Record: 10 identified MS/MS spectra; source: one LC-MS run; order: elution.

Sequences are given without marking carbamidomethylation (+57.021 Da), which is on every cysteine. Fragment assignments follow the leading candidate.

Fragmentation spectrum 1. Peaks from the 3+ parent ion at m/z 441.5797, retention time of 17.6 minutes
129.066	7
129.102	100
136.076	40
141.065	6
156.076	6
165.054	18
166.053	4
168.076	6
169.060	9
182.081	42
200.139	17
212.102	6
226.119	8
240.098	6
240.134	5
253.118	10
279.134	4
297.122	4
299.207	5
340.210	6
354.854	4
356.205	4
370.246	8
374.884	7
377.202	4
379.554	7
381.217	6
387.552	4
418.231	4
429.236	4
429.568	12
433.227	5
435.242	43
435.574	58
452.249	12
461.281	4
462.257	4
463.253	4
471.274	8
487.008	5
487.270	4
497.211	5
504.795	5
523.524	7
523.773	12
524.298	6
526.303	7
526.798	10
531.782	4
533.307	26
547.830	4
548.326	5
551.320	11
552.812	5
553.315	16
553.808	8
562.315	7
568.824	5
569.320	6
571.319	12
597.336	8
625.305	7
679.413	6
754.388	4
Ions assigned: internal-GA at 129.066 | imm(Y) at 136.076 | b2-H2O at 168.076 | b2-NH3 at 169.060 | y1 at 182.081 | internal-AK at 200.139 | b3-NH3 at 240.098 | y2 at 253.118 | b4-NH3 at 297.122 | internal-KVA at 299.207 | y6 2+ at 340.210 | internal-VAKA at 370.246 | b8-H2O 2+ at 377.202 | y11 3+ at 379.554 | y3 at 381.217 | prec-H2O 3+ at 435.242 | prec-NH3 3+ at 435.574 | y4 at 452.249 | y8 2+ at 461.281 | b10-H2O 2+ at 462.257 | b6-H2O at 497.211 | y9 2+ at 504.795 | y10-H2O 2+ at 524.298 | b11-H2O 2+ at 526.303 | b11-NH3 2+ at 526.798 | y10 2+ at 533.307 | y5 at 551.320 | b12-NH3 2+ at 562.315 | y11 2+ at 568.824 | y12 2+ at 597.336 | b7-H2O at 625.305 | y6 at 679.413 | b8-NH3 at 754.388
Best hit: QGAGSNKKVAKAY picked at isotope +1 0.99
Mods: none

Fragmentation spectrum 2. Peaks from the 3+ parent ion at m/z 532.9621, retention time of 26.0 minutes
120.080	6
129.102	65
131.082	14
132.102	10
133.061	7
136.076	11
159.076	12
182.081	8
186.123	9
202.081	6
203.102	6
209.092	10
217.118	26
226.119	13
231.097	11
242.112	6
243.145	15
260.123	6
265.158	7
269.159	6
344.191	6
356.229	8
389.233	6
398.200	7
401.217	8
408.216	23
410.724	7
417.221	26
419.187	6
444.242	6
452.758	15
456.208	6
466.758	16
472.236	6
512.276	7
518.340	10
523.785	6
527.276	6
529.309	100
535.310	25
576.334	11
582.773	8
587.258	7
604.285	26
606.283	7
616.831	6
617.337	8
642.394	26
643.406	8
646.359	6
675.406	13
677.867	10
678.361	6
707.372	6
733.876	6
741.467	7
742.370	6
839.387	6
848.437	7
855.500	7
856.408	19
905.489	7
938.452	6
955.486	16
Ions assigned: y1-H2O at 129.102 | b2-NH3 at 226.119 | b2 at 243.145 | y4 2+ at 265.158 | b3 at 356.229 | y4-NH3 at 512.276 | prec-NH3 3+ at 527.276 | y4 at 529.309 | y5 at 642.394 | y11 2+ at 677.867 | y6 at 741.467 | b6 at 742.370 | b7-NH3 at 839.387 | y7 at 855.500 | b7 at 856.408 | b8-NH3 at 938.452 | b8 at 955.486
Best hit: NKIQEENVIPREK 0.99
Mods: none

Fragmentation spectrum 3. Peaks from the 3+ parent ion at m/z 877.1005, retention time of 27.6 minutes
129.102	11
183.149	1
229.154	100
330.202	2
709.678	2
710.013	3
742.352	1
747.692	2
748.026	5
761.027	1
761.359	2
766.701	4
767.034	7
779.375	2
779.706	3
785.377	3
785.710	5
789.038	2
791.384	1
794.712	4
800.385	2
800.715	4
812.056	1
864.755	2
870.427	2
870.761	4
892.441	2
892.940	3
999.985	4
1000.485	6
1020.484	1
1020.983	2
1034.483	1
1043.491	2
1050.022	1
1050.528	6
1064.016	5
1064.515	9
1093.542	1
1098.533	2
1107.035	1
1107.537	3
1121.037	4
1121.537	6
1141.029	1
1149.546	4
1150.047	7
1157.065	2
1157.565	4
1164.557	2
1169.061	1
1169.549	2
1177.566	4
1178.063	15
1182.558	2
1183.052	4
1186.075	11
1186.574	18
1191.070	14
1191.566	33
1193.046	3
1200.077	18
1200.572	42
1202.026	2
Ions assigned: y2 at 229.154 | y3 at 330.202 | internal-PRYESQ at 761.359 | prec-H2O 3+ at 870.427 | prec-NH3 3+ at 870.761 | b17 2+ at 892.441 | b17 2+ M+1 at 892.940 | b19 2+ at 999.985 | b19 2+ M+1 at 1000.485 | b11 at 1050.528 | b20 2+ at 1064.016 | b20 2+ M+1 at 1064.515 | b21 2+ at 1121.037 | b21 2+ M+1 at 1121.537 | b22-NH3 2+ at 1141.029 | b22 2+ at 1149.546 | b22 2+ M+1 at 1150.047 | y22 2+ at 1157.065 | y22 2+ M+1 at 1157.565 | b23-H2O 2+ at 1191.070 | b23-NH3 2+ at 1191.566 | b23 2+ at 1200.077 | b23 2+ M+1 at 1200.572
Best hit: GEKPVRPGGGDTSPRYESQQNGTPL picked at isotope +2 0.90
Mods: none

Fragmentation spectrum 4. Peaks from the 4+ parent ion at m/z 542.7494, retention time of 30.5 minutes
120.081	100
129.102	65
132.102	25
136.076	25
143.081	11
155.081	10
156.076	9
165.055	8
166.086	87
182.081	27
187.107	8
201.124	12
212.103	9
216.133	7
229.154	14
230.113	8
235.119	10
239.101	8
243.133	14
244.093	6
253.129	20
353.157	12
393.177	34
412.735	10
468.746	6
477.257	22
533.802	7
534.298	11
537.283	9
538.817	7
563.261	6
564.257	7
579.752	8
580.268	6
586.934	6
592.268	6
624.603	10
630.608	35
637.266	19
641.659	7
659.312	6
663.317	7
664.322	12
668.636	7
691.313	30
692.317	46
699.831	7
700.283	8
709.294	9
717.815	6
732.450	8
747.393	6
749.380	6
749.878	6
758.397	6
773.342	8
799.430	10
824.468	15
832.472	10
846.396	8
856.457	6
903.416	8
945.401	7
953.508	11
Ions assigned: imm(F) at 120.081 | b2 at 143.081 | y1 at 166.086 | a3 at 230.113 | internal-ADG at 244.093 | b11 2+ at 579.752 | b17 3+ at 592.268 | b18 3+ at 630.608 | b12 2+ at 637.266 | b14-H2O 2+ at 700.283 | b14 2+ at 709.294 | b15 2+ at 773.342 | b18 2+ at 945.401
Best hit: AADKDRGEEDADGSKTQDLF 0.90
Mods: none

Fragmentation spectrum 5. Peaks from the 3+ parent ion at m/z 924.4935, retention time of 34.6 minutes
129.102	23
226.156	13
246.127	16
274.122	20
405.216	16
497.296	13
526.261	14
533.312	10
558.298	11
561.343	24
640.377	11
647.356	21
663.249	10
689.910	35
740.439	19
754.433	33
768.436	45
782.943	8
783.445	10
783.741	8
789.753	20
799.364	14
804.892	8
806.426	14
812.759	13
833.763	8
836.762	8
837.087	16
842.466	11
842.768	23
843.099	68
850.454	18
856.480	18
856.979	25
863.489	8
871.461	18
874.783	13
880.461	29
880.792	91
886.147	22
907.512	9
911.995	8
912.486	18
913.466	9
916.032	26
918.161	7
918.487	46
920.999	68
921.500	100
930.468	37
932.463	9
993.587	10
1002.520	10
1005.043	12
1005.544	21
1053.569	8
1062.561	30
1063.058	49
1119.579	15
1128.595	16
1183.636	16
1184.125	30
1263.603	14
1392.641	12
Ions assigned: y3 at 405.216 | b9 2+ at 497.296 | internal-PADNK at 526.261 | y4 at 533.312 | b5 at 558.298 | b10 2+ at 561.343 | b12 2+ at 640.377 | y5 at 647.356 | b13 2+ at 689.910 | a7 at 740.439 | b14 2+ at 754.433 | b7 at 768.436 | b15 2+ at 782.943 | b15 2+ M+1 at 783.445 | b16 2+ at 856.480 | b16 2+ M+1 at 856.979 | b17-H2O 2+ at 911.995 | b17-NH3 2+ at 912.486 | prec-H2O 3+ at 918.161 | prec-NH3 3+ at 918.487 | b17 2+ at 920.999 | b17 2+ M+1 at 921.500 | y8 at 930.468 | b9 at 993.587 | b19 2+ at 1005.043 | b19 2+ M+1 at 1005.544 | b20 2+ at 1062.561 | b20 2+ M+1 at 1063.058 | b21 2+ at 1119.579 | b22 2+ at 1183.636 | y11 at 1263.603 | y12 at 1392.641
Best hit: DGRTKPIPKKGTVEGFEPADNKCLL picked at isotope +1 0.99
Mods: only the fixed ones

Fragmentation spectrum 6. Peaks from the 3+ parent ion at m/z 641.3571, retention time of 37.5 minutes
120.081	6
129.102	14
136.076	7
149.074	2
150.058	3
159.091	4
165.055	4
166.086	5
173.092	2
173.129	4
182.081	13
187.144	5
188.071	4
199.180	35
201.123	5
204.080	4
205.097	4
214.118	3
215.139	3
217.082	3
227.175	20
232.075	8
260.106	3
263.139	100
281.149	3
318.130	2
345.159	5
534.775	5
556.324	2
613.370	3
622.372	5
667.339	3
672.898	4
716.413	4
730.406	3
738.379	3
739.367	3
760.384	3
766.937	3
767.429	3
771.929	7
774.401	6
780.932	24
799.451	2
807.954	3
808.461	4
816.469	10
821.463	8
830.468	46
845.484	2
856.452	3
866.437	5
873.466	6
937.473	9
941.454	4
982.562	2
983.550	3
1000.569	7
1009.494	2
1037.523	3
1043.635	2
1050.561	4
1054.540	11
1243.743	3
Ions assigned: imm(F) at 120.081 | y1 at 166.086 | internal-TV-CO at 173.129 | a2 at 187.144 | internal-TV at 201.123 | b2 at 215.139 | internal-SE at 217.082 | y2 at 263.139 | internal-TSE at 318.130 | b11-H2O 2+ at 613.370 | b11 2+ at 622.372 | b12 2+ at 672.898 | b13 2+ at 716.413 | y7-H2O at 760.384 | b14-H2O 2+ at 771.929 | b14 2+ at 780.932 | b15-H2O 2+ at 821.463 | b15 2+ at 830.468 | b11 at 1243.743
Best hit: TIERSKSKITVTSEVPF 0.99
Mods: none

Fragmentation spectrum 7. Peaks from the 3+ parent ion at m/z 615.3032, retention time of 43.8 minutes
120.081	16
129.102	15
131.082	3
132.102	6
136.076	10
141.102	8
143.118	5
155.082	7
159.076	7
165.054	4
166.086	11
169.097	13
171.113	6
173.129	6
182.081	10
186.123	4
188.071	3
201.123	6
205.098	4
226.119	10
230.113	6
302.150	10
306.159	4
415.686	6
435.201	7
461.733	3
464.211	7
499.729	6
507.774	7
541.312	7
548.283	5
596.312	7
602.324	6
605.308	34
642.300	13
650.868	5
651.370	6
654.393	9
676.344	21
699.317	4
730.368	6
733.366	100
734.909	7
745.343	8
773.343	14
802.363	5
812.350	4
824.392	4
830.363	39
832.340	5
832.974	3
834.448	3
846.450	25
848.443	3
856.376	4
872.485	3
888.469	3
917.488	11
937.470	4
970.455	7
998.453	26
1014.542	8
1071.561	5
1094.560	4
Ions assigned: internal-PA-CO at 141.102 | internal-LG-CO at 143.118 | internal-GP at 155.082 | internal-PA at 169.097 | internal-LG at 171.113 | internal-GPA at 226.119 | y2 at 306.159 | b8 2+ at 415.686 | y3 at 435.201 | b9 2+ at 464.211 | b10 2+ at 499.729 | y10 2+ at 507.774 | y4 at 548.283 | y5 at 605.308 | b6 at 642.300 | y6 at 676.344 | y7 at 733.366 | a7 at 745.343 | b7 at 773.343 | b8-H2O at 812.350 | b8 at 830.363 | y8 at 846.450 | y9 at 917.488 | a10 at 970.455 | b10 at 998.453 | y10 at 1014.542 | y11 at 1071.561
Best hit: ERMGPAMGPALGAGIERM 0.99
Mods: none

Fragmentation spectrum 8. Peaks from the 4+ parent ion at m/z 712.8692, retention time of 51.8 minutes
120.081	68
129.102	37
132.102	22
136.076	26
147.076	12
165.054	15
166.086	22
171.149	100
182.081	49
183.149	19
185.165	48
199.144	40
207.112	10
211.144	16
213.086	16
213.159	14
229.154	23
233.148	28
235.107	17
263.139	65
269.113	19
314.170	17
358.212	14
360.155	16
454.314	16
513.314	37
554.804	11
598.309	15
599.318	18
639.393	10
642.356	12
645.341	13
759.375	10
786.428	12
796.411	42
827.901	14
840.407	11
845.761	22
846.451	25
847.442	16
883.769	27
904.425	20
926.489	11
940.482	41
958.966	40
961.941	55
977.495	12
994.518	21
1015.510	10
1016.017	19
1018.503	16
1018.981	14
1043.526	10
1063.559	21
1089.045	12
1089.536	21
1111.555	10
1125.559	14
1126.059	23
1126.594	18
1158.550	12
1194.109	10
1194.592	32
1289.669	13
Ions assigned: imm(F) at 120.081 | y1 at 166.086 | a2 at 171.149 | b2 at 199.144 | y2 at 263.139 | b3 at 314.170 | internal-FPL at 358.212 | internal-DFP at 360.155 | y20 3+ at 796.411 | y22 3+ at 883.769 | y16 2+ at 958.966 | y17 2+ at 1015.510 | y17 2+ M+1 at 1016.017 | y18 2+ at 1089.045 | y20 2+ at 1194.109
Best hit: VVDFPLFLPKEENPRELESAHHPF picked at isotope +1 0.90
Mods: none

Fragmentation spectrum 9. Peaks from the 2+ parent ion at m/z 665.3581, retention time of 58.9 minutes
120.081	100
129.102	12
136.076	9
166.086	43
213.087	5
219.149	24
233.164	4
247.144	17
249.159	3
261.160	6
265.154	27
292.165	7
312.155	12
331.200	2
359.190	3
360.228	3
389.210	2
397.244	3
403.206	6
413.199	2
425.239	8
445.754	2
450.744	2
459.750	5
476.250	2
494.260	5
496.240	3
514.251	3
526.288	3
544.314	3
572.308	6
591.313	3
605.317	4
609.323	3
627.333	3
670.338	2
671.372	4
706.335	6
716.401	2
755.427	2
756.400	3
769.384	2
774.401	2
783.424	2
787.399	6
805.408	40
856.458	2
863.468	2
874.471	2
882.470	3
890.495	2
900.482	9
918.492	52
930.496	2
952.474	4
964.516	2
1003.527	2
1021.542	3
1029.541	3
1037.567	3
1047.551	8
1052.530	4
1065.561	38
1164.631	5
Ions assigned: imm(F) at 120.081 | imm(Y) at 136.076 | y1 at 166.086 | internal-PD at 213.087 | internal-IF-CO at 233.164 | y2-H2O at 247.144 | internal-IF at 261.160 | y2 at 265.154 | b2 at 292.165 | internal-PDV at 312.155 | internal-KTT at 331.200 | internal-VIF at 360.228 | b7 2+ at 403.206 | internal-TPDV at 413.199 | internal-PDVI at 425.239 | b8-H2O 2+ at 450.744 | b8 2+ at 459.750 | b4-H2O at 476.250 | b4 at 494.260 | internal-PDVIF at 572.308 | b5 at 591.313 | internal-PDVIFV at 671.372 | b6 at 706.335 | b7-H2O at 787.399 | b7 at 805.408 | a8 at 890.495 | b8-H2O at 900.482 | b8 at 918.492 | a9 at 1037.567 | b9-H2O at 1047.551 | b9 at 1065.561 | b10 at 1164.631
Best hit: YKTTPDVIFVF 0.98
Mods: none

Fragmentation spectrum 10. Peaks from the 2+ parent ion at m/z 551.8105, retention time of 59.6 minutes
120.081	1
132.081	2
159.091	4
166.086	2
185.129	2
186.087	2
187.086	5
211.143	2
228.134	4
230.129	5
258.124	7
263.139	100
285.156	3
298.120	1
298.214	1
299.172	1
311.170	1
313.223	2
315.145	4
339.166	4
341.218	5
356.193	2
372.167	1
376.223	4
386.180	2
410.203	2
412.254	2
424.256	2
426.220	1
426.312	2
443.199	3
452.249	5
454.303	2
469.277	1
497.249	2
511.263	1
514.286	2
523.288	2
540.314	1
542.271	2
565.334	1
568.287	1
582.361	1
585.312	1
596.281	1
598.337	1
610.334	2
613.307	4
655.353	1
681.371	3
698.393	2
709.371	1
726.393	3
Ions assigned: imm(F) at 120.081 | imm(W) at 159.091 | y1 at 166.086 | internal-AL at 185.129 | internal-QG at 186.087 | internal-LP at 211.143 | internal-GVA at 228.134 | a2 at 230.129 | b2 at 258.124 | y2 at 263.139 | internal-QGV at 285.156 | internal-ALL at 298.214 | internal-WQ at 315.145 | internal-GVAL at 341.218 | internal-QGVA at 356.193 | internal-WQG at 372.167 | y3 at 376.223 | b3 at 386.180 | b4 at 443.199 | b5 at 542.271 | a6 at 585.312 | b6-NH3 at 596.281 | b6 at 613.307 | a7 at 698.393 | b7-NH3 at 709.371 | b7 at 726.393
Best hit: AWQGVALLPF picked at isotope +1 0.99
Mods: none

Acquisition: The analysed material came from Homo sapiens. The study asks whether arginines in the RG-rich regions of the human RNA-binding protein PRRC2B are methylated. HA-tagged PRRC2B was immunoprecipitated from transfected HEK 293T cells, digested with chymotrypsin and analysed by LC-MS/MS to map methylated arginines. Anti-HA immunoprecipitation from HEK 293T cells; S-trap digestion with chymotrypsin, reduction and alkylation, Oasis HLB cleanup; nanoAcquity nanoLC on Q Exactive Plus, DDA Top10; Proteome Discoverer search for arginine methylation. Conditions of this sample: strain: HEK 293T; extract: chymotrypsin digest. Digest: chymotrypsin. The peptide ions were fragmented by HCD.